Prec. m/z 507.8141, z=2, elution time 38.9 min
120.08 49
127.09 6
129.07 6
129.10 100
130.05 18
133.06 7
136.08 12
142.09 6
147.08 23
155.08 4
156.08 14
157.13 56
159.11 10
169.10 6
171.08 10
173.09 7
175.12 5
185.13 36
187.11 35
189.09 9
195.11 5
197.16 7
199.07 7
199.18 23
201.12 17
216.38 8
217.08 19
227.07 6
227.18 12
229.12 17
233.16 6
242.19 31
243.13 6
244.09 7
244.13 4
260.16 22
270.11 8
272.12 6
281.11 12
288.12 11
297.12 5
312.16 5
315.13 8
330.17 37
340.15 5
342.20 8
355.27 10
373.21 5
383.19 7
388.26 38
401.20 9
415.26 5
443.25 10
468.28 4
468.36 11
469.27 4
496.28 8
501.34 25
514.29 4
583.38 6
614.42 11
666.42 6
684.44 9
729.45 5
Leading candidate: LATDLLKLQ
Estimated probability: 99%
Chemical formula: C46H83N11O14; Monoisotopic mass: 1013.6121 Da; Matched intensity: 42%; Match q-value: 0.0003; Neutral mass: 1013.614 Da; Termini: one end was not made by the enzyme; Order not fixed by the main ion series: L1-A2
Assignments: 157.13 -> a2, 388.26 -> y3, 330.17 -> int. TDL, 185.13 -> b2, 501.34 -> y4, 147.08 -> y1, 260.16 -> y2, 130.05 -> y1-NH3, 288.12 -> int. ATD, 614.42 -> y5, 468.36 -> int. LLKL, 443.25 -> int. TDLL, 355.27 -> int. LLK, 401.20 -> b4, 342.20 -> int. DLL, 496.28 -> b5-H2O, 270.11 -> int. ATD-H2O, 383.19 -> b4-H2O, 243.13 -> y2-NH3, 129.07 -> y1-H2O, 373.21 -> a4, 312.16 -> int. TDL-H2O, 729.45 -> y6, 514.29 -> b5

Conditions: The sample: organism: Alternaria alternata; material: resting conidia. The sample was digested using trypsin. Instrument used: Q Exactive.